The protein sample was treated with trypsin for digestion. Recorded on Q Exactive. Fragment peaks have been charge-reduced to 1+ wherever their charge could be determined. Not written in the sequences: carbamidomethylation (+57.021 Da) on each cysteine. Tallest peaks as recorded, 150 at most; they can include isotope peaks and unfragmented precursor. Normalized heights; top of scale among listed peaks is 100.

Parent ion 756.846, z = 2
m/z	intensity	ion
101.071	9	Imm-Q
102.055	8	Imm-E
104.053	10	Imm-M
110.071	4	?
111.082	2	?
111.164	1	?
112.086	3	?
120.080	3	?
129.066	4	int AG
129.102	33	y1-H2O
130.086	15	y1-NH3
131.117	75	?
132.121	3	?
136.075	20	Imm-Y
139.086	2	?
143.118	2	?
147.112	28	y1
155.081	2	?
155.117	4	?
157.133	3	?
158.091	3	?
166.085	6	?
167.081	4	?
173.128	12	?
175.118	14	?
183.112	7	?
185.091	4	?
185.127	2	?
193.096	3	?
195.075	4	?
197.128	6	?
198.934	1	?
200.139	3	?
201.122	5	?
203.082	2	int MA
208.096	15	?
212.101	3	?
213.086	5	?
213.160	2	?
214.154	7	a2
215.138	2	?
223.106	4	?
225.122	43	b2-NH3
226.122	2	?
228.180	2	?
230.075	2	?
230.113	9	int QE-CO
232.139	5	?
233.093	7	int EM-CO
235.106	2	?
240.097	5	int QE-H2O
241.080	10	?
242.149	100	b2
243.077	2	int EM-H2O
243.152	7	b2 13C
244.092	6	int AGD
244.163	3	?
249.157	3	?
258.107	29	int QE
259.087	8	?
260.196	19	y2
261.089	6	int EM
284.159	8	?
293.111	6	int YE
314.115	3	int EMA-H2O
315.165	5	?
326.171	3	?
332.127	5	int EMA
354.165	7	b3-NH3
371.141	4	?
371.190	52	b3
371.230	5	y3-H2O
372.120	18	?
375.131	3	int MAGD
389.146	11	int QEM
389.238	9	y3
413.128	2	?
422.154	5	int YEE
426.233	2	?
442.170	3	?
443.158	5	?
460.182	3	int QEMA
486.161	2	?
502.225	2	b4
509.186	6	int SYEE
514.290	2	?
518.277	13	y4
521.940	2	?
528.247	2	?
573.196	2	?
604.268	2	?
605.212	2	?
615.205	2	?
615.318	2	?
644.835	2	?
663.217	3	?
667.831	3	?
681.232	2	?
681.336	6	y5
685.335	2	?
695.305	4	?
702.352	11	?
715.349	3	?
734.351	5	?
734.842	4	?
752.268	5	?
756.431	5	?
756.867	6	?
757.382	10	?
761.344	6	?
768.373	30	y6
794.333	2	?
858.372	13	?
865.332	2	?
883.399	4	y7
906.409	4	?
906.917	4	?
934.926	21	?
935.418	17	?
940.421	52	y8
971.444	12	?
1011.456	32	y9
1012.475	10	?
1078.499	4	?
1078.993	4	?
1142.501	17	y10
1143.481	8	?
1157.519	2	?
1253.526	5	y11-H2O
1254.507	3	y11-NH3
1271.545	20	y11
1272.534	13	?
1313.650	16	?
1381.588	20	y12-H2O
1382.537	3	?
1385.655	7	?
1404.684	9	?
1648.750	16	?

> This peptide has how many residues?
Length: 13 residues.

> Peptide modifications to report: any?
None to report.

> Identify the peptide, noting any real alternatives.
IQEMAGDSYEEIK (almost certain)

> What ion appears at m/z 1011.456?
The peak at m/z 1011.456 is assigned to y9, which represents the last 9 residues (AGDSYEEIK), charge 1+.

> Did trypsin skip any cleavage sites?
None present.